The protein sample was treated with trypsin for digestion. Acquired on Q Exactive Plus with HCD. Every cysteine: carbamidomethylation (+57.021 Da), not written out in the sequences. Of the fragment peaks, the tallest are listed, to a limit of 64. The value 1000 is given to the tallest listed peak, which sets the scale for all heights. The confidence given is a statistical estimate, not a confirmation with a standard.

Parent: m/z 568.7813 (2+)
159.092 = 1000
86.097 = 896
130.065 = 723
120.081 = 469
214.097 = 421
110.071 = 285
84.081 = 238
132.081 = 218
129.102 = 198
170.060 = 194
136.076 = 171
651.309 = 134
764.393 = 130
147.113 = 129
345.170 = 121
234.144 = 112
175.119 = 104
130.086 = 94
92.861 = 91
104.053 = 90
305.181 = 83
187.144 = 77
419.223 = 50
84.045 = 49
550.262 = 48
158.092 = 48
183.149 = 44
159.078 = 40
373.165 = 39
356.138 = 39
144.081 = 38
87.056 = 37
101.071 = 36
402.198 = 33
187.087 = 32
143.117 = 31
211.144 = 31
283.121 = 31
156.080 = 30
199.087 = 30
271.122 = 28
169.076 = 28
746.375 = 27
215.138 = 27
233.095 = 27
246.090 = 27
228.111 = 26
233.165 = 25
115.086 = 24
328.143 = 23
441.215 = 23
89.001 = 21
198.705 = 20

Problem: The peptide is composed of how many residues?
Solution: Its length is 9 residues.

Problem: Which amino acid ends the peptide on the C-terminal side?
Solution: That is lysine (K).

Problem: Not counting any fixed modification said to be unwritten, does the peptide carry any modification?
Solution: None.

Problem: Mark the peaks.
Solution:
mz,ion
159.092,imm W
86.097,imm L/I
84.081,imm K-NH3
129.102,y1-H2O
651.309,y6
764.393,y7
147.113,y1
345.170,a2
234.144,y2
130.086,y1-NH3
104.053,imm M
305.181,y3
187.144,internal-LT-CO
419.223,y4
550.262,y5
373.165,b2
87.056,imm N
402.198,y4-NH3
746.375,y7-H2O
215.138,internal-LT
233.095,internal-TM
246.090,internal-MN

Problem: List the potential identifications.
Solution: WWLTMNASK (near certain, 99%)

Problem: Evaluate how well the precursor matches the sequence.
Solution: Since the calculated m/z is 568.7815, the error works out to -0.4 ppm.